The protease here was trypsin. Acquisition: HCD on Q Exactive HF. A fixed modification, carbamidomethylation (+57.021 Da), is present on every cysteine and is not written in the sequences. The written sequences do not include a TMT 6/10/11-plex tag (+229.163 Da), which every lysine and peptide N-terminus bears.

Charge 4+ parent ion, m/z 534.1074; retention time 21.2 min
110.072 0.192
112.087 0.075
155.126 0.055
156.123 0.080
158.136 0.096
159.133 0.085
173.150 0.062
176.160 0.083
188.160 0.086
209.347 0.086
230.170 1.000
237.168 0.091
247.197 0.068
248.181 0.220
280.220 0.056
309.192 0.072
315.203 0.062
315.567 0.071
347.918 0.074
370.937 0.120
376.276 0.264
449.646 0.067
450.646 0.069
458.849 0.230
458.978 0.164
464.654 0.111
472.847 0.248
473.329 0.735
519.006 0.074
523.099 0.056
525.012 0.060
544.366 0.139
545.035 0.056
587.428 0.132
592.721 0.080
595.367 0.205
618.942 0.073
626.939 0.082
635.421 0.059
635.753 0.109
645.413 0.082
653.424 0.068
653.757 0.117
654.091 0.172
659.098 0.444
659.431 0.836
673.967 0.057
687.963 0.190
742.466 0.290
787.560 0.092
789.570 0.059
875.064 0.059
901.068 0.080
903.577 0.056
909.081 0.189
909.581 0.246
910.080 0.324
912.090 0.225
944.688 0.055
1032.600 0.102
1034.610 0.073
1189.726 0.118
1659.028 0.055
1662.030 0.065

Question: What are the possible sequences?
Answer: KKPPPRPTAPK
Reliability: near certain

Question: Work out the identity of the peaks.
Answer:
112.087	imm. R-NH3
230.170	cleaved tag
237.168	y2++
315.567	b2+++
347.918	b3+++
376.276	y1
464.654	b6+++
472.847	b2++
473.329	y2
544.366	y3
587.428	b1
595.367	y9++
645.413	y4
687.963	b6-NH3++
742.466	y5
944.688	b2
1189.726	y9

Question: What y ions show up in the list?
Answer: y1, y2, y3, y4, y5 and y9.